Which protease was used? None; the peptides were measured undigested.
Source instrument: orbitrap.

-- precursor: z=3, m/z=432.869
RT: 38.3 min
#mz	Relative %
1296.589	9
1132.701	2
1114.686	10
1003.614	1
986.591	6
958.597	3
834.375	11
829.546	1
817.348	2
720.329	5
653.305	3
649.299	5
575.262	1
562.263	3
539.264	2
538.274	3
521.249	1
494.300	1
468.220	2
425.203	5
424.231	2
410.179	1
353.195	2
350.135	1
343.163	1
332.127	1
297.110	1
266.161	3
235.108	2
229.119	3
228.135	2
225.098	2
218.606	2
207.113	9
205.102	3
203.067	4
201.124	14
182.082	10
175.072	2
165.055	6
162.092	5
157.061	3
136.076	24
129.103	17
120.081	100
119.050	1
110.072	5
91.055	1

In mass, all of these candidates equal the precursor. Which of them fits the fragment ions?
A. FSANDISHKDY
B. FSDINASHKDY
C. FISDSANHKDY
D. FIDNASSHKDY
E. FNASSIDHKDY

Select B (FSDINASHKDY). The matched b and y ions number 7 for A, 10 for B, 6 for C, 6 for D and 5 for E.

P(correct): 0.99
Fragment assignments: 182.082 -> y1, 297.110 -> y2, 425.203 -> y3, 562.263 -> y4, 649.299 -> y5, 720.329 -> y6, 834.375 -> y7, 575.262 -> y10 2+, 235.108 -> b2, 350.135 -> b3, 817.348 -> y7-NH3, 332.127 -> b3-H2O, 207.113 -> a2, 1296.589 -> parent, 175.072 -> internal SD-CO, 201.124 -> internal DI-CO, 203.067 -> internal SD, 225.098 -> internal SH, 228.135 -> internal IN, 229.119 -> internal DI, 266.161 -> internal HK, 343.163 -> internal DIN, 353.195 -> internal SHK, 410.179 -> internal NASH, 424.231 -> internal ASHK, 468.220 -> internal SHKD, 110.072 -> imm. H, 120.081 -> imm. F, 136.076 -> imm. Y